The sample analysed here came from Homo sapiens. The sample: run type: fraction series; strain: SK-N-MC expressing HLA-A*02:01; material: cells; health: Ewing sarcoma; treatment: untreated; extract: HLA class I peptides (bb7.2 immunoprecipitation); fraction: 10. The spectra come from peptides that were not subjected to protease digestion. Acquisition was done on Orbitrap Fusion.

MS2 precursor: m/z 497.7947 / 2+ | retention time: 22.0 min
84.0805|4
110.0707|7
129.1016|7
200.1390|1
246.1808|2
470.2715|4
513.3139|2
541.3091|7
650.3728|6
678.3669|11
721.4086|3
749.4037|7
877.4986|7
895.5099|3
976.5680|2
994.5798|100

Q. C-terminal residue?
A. V = valine.

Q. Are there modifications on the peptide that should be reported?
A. Nope.

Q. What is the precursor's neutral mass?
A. (m/z − 1.00728) × 2 = 993.575 Da.

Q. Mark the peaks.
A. 246.1808 [y(2)]; 470.2715 [b(4)]; 541.3091 [b(5)]; 678.3669 [b(6)]; 749.4037 [b(7)]; 877.4986 [b(8)]; 513.3139 [a(5)]; 650.3728 [a(6)]; 721.4086 [a(7)]; 994.5798 [precursor]; 84.0805 [immonium K-NH3]; 110.0707 [immonium H]

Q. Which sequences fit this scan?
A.
  RLAEAHAKV (almost certain)

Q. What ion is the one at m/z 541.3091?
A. m/z 541.3091 = b(5); the first 5 residues (RLAEA), charge 1+.

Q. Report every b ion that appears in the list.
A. b4, b5, b6, b7 and b8.

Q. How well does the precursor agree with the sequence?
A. m/z (calc) = 497.7933; error = +2.9 ppm.

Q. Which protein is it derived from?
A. DNA replication licensing factor MCM4 (MCM4, P33991), residues 739 to 747.